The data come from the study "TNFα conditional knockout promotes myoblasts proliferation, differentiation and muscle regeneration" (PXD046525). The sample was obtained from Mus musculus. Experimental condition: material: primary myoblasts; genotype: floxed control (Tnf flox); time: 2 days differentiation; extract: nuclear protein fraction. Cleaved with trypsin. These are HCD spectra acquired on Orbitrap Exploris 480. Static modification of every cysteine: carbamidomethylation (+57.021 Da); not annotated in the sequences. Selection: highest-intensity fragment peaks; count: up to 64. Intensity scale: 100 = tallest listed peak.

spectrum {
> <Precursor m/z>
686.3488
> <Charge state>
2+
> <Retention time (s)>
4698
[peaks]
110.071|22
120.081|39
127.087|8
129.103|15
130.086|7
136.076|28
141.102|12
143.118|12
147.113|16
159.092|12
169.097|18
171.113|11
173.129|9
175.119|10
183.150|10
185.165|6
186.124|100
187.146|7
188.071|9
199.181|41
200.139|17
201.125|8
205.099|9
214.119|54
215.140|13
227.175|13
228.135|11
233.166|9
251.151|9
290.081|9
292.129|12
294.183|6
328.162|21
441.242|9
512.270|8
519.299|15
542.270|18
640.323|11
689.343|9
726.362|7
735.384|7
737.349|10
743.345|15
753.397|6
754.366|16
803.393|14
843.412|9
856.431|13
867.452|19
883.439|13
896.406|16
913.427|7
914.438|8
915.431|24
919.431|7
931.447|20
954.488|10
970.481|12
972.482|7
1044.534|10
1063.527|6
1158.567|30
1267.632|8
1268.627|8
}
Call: NVNIQNFHISW
Confidence: 99%
Formula: C63H90N18O17
Theoretical neutral mass: 1370.6731 Da
Mass error: +7.2 ppm
Intensity explained: 48%
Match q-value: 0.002
Species: Mus musculus
Neutral mass: 1370.683 Da
Assigned peaks:
mz,ion
186.124,a2
214.119,b2
120.081,Imm-F
1158.567,y9
110.071,Imm-H
328.162,b3
931.447,y7
542.270,y4
200.139,internal NI-CO
803.393,y6
292.129,y2
159.092,Imm-W
228.135,internal NI
1044.534,y8
689.343,y5
205.099,y1
251.151,internal HI
441.242,b4
173.129,internal IS-CO
201.125,internal IS
914.438,y7-H2O M+1
913.427,y7-H2O
1063.527,b9-NH3